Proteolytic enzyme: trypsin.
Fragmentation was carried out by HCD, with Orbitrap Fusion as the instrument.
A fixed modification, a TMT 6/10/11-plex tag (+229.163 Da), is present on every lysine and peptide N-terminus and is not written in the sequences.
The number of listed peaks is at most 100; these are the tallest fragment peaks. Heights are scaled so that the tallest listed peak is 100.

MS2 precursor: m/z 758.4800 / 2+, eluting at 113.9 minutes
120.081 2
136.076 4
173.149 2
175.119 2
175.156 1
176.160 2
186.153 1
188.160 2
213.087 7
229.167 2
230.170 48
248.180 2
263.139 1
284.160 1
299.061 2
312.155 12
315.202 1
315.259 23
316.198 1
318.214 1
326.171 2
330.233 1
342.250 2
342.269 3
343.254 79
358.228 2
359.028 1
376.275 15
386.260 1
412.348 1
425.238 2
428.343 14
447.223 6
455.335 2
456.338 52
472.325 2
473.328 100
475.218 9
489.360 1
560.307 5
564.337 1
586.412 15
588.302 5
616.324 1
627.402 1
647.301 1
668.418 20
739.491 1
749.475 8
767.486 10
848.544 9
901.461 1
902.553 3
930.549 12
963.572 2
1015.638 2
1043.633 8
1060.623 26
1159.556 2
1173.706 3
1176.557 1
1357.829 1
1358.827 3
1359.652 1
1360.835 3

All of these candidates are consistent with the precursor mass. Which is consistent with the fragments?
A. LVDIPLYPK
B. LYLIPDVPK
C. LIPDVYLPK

Final answer: C, LIPDVYLPK. Count the b and y ions that match: 7 for A, 5 for B and 14 for C.

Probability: 0.99
Assignments:
ion	m/z
imm(Y)	136.076
internal PD	213.087
tag ion	230.170
internal VY	263.139
internal PDV	312.155
a1	315.259
internal IPD	326.171
b1	343.254
y1	376.275
internal IPDV	425.238
a2	428.343
b2	456.338
y2	473.328
internal PDVY	475.218
y3	586.412
internal PDVYL	588.302
b4	668.418
a5	739.491
y4	749.475
b5	767.486
y5	848.544
a6	902.553
b6	930.549
y6	963.572
a7	1015.638
b7	1043.633
y7	1060.623
y8	1173.706